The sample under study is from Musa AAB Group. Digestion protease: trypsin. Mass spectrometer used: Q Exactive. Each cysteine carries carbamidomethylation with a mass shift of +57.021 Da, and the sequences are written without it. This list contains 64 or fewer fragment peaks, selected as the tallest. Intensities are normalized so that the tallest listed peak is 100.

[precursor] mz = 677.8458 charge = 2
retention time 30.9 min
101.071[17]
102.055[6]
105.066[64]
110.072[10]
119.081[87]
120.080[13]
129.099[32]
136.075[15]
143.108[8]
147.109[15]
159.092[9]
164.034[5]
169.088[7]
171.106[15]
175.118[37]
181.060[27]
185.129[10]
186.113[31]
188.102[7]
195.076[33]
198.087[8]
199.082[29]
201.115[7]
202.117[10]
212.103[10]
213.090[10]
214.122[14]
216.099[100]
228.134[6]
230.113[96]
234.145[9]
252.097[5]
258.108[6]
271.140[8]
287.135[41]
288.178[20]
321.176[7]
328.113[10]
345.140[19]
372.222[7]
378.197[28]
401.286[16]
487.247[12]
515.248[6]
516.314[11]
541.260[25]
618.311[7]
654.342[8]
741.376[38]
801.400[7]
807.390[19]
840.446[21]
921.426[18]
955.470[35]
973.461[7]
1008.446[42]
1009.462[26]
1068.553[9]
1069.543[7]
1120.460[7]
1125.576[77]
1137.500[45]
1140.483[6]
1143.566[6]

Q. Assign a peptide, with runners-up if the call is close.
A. TQGLDVSLYGSSK
Confidence: near certain, 99%

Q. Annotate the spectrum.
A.
| m/z | ion |
|---|---|
| 101.071 | Q immonium |
| 136.075 | Y immonium |
| 202.117 | a2 |
| 212.103 | b2-H2O |
| 230.113 | b2 |
| 234.145 | y2 |
| 287.135 | b3 |
| 321.176 | y3 |
| 378.197 | y4 |
| 487.247 | a5 |
| 515.248 | b5 |
| 541.260 | y5 |
| 618.311 | y12-H2O++ |
| 654.342 | y6 |
| 741.376 | y7 |
| 840.446 | y8 |
| 955.470 | y9 |
| 1068.553 | y10 |
| 1125.576 | y11 |
Probably co-isolated: SQESNMCDLLR/2 at m/z 676.80, with y1 175.118, b2 216.099, b3 345.140, y3 401.286, y4 516.314, y7 921.426, y9 1137.500